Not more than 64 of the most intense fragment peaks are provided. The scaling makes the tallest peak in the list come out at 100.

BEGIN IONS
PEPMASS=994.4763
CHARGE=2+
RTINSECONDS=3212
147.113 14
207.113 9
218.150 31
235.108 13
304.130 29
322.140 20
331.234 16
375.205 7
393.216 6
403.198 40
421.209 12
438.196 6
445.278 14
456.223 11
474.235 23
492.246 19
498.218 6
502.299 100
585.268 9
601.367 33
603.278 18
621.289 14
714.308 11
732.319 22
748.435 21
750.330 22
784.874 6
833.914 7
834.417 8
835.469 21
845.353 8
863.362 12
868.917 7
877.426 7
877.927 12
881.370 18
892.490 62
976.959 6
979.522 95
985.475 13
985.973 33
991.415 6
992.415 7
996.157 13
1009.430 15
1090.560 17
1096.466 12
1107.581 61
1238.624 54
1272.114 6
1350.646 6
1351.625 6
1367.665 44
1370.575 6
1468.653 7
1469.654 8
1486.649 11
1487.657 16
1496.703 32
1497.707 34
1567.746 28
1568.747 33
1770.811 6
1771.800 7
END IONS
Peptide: SFSVAEEMQSGSFVGNLAK
Est. probability: 99%
Other contenders: none
Theoretical neutral mass: 1986.9357 Da
Error: +1.2 ppm
Explained intensity: 89%
Protein: Protocadherin beta-11 (PCDHB11, Q9Y5F2)
Taxon: Homo sapiens
Observed mass: 1986.938 Da
Assignments: y1 147.113, a2 207.113, y2 218.150, b2 235.108, b3-H2O 304.130, b3 322.140, y3 331.234, a4 393.216, b4-H2O 403.198, b4 421.209, y4 445.278, b5-H2O 474.235, b5 492.246, y5 502.299, y6 601.367, b6-H2O 603.278, b6 621.289, b7-H2O 732.319, y7 748.435, b7 750.330, y16^2 833.914, y16^2 M+1 834.417, y8 835.469, b8-H2O 863.362, y17-NH3^2 868.917, y17^2 877.426, y17^2 M+1 877.927, b8 881.370, y9 892.490, y10 979.522, parent-H2O^2 985.475, b9-H2O 991.415, b9-H2O M+1 992.415, b9 1009.430, y11-NH3 1090.560, b10 1096.466, y11 1107.581, y12 1238.624, y13-NH3 1350.646, y13 1367.665, b14-H2O 1468.653, b14-H2O M+1 1469.654, b14 1486.649, b14 M+1 1487.657, y14 1496.703, y14 M+1 1497.707, y15 1567.746, y15 M+1 1568.747, b17 1770.811, b17 M+1 1771.800

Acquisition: Source organism: Homo sapiens. The spectra were recorded with HCD fragmentation.